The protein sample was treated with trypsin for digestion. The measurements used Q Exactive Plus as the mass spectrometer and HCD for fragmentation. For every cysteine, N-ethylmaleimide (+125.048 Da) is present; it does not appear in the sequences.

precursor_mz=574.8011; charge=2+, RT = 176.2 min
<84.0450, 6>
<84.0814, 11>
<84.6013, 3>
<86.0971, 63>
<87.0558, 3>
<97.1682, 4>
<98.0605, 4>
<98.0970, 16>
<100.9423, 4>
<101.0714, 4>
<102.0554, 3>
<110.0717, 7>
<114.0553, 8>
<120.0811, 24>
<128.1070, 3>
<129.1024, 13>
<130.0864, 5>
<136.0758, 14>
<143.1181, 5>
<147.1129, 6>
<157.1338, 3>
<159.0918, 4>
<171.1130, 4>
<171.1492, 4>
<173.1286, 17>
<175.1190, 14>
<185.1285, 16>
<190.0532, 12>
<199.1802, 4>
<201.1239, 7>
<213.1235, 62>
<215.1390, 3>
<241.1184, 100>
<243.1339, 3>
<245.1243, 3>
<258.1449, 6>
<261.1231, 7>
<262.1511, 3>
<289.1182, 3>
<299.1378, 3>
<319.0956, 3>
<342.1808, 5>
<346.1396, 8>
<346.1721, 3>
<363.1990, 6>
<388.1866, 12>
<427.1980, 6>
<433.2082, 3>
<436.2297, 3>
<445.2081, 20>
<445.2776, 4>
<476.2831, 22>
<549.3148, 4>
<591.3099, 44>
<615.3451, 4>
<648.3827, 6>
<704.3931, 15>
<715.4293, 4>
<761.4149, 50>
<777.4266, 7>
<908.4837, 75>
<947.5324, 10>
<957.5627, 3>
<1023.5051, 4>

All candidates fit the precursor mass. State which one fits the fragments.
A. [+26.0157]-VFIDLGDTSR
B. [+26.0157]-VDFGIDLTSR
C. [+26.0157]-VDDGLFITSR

[+26.0157]-VDFGIDLTSR, choice B. Ion matches (b and y): 4 for A, 12 for B and 7 for C.

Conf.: fairly confident
Matched peaks: 175.1190 is y1, 262.1511 is y2, 363.1990 is y3, 476.2831 is y4, 591.3099 is y5, 704.3931 is y6, 761.4149 is y7, 908.4837 is y8, 1023.5051 is y9, 241.1184 is b2, 388.1866 is b3, 445.2081 is b4, 245.1243 is y2-NH3, 346.1721 is y3-NH3, 427.1980 is b4-H2O, 98.0970 is a1, 213.1235 is a2, 143.1181 is int(GI-CO), 171.1130 is int(GI), 215.1390 is int(LT), 433.2082 is int(DFGI), 86.0971 is L/I immonium, 120.0811 is F immonium